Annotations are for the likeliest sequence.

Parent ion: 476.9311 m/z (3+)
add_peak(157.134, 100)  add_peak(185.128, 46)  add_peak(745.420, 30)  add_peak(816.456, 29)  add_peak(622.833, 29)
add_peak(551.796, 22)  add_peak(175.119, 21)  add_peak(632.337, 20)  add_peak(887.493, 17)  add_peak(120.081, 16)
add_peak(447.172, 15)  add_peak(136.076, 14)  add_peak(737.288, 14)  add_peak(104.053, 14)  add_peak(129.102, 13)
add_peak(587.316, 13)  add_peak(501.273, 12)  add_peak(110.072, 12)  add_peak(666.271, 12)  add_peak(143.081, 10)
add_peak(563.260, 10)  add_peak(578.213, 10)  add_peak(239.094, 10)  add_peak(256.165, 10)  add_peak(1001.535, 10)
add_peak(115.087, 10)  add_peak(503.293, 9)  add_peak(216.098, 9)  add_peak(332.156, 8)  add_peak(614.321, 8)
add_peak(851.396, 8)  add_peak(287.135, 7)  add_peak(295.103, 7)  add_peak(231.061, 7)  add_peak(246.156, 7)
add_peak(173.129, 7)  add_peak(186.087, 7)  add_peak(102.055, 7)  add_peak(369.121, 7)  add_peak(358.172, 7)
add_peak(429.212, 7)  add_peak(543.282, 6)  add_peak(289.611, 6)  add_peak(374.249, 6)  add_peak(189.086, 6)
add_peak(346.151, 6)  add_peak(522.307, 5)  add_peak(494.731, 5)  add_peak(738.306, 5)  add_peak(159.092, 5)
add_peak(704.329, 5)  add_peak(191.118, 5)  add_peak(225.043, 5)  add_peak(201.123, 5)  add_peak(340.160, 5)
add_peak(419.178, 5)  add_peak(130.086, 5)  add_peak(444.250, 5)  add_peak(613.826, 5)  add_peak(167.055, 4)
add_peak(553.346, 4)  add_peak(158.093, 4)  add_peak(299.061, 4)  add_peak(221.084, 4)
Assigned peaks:
- y1 +R, 175.12
- y3 +AK, 374.25
- y4 +E, 503.29
- y5 +E, 632.34
- y6 +L, 745.42
- y7 +A, 816.46
- y8 +A, 887.49
- y8++, 444.25
- y9 +N, 1001.54
- y9++, 501.27
- y10++ +T, 551.80
- y11++ +A, 587.32
- y12++ +A, 622.83
- b2 +AL, 185.13
- b3 +A, 256.17
- y1-NH3, 158.09
- y5-H2O, 614.32
- y10-NH3++, 543.28
- y12-H2O++, 613.83
- a2, 157.13
- int. AA-CO, 115.09
- int. AA, 143.08
- int. NA, 186.09
- int. TN, 216.10
- int. ATN, 287.14
- int. AATN, 358.17
- imm. E, 102.06
Possible peptides:
#1 ALAATNAALEEAKR, very strong, 99%
Chemical formula: C60H105N19O21
Calculated mass: 1427.7732 Da
Error: -1.2 ppm
Intensity explained: 61%
Bond coverage: 11 of 13
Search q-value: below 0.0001
Protein match: histidine kinase (Pden_0047, A1AY20)
Protein's organism: Paracoccus denitrificans
Precursor neutral mass: 1427.771 Da
Order taken from the database: A1-L2, A12-K13

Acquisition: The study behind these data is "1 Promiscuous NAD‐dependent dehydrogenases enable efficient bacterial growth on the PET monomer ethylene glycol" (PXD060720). The biological source of the sample is Paracoccus denitrificans SD1. Sample conditions: material: cells. Digestion was done with trypsin. The instrument in this experiment was Orbitrap Exploris 480; ions were fragmented by HCD.